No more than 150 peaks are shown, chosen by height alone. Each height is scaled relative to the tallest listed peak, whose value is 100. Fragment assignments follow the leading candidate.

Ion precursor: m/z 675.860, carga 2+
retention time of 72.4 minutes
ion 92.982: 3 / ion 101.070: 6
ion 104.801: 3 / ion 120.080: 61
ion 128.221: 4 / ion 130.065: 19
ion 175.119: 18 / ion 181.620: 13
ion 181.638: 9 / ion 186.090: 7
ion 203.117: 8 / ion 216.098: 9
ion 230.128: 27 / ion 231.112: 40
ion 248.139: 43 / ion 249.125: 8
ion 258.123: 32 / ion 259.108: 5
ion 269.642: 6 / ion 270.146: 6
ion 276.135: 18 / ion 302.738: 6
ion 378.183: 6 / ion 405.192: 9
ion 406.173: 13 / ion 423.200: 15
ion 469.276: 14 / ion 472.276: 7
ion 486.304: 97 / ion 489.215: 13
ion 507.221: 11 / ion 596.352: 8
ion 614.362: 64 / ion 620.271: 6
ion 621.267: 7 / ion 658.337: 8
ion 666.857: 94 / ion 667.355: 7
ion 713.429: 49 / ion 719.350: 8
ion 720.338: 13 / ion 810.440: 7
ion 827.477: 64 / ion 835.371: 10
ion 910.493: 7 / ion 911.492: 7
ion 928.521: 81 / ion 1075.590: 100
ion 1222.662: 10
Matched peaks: y_1 +R at 175.119; y_4 +PTI at 486.304; y_5 +Q at 614.362; y_6 +V at 713.429; y_7 +N at 827.477; y_8 +T at 928.521; y_9 +F at 1075.590; y_10 +F at 1222.662; b_2 +QF at 276.135; b_3 +F at 423.200; y_4-NH3 at 469.276; y_5-H2O at 596.352; y_7-NH3 at 810.440; b_2-H2O at 258.123; b_2-NH3 at 259.108; b_3-H2O at 405.192; b_3-NH3 at 406.173; b_4-NH3 at 507.221; b_5-NH3 at 621.267; b_6-H2O at 719.350; b_6-NH3 at 720.338; a_1 at 101.070; a_2 at 248.139; prec-H2O²⁺ at 666.857; internal TN at 216.098; internal FT-H2O at 231.112; internal FT at 249.125; immonium F at 120.080; prec-H2O²⁺ M+1 at 667.355
Hits: {"QFFTNVQPTIR": 0.99}
Molecular formula: C62H95N17O17
Calculated monoisotopic mass: 1349.7092 Da
Share of listed intensity explained: 84%
Backbone bonds with an ion: 8 of 10
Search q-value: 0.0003
Observed mass: 1349.705 Da
Specificity: one end was not made by the enzyme
Order not shown by the fragments: P8-I10

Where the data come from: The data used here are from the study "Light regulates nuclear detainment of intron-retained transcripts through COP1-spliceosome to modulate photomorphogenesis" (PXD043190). Species sampled: Arabidopsis thaliana. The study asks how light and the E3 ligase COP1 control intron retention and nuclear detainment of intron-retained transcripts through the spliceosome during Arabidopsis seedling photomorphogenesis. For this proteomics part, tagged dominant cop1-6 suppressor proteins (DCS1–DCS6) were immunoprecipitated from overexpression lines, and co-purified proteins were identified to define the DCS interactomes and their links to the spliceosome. Recorded for this sample: genotype: DCS2 overexpression (YFP tag); treatment: immunoprecipitation bait DCS2 (YFP tag). The digest was prepared with trypsin. Instrument used: Orbitrap Fusion. Fragmentation used: HCD.